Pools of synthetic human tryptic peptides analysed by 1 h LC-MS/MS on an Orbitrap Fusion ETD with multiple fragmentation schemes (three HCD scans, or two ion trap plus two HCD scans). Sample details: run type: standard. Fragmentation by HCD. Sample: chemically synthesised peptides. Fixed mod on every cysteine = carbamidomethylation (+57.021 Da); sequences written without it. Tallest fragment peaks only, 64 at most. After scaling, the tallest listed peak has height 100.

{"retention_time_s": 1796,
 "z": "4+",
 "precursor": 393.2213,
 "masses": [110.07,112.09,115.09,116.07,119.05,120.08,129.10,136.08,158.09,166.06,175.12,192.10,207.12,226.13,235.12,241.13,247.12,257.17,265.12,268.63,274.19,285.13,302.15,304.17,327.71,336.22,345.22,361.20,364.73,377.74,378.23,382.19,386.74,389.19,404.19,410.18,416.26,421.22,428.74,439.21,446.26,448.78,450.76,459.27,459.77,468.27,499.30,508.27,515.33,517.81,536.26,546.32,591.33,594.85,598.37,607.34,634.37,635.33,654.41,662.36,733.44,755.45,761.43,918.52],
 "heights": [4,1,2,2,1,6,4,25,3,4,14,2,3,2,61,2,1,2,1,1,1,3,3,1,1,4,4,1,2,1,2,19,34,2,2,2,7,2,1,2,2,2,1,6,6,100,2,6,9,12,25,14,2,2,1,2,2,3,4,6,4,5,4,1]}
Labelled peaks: 175.12 (y1), 274.19 (y2), 345.22 (y3), 416.26 (y4), 515.33 (y5), 336.22 (y6++), 386.74 (y7++), 468.27 (y8++), 517.81 (y9++), 546.32 (y10++), 594.85 (y11++), 235.12 (b2), 382.19 (b3), 536.26 (b5), 268.63 (b5++), 635.33 (b6), 158.09 (y1-NH3), 654.41 (y6-NH3), 327.71 (y6-NH3++), 755.45 (y7-NH3), 377.74 (y7-H2O++), 378.23 (y7-NH3++), 918.52 (y8-NH3), 459.27 (y8-H2O++), 459.77 (y8-NH3++), 207.12 (a2), 508.27 (a5), 607.34 (a6), 265.12 (int(YT)), 285.13 (int(HF)), 302.15 (int(FPG)), 421.22 (int(YTR)), 439.21 (int(HFPG)), 110.07 (Imm-H), 112.09 (Imm-R-NH3), 120.08 (Imm-F), 136.08 (Imm-Y)
Candidate: PHFPGVYTRVAAVR - 0.99
PTMs: none
Molecular formula: C73H112N22O17
Error: -0.9 ppm
Intensity explained: 87%
Order not shown by the fragments: P1-H2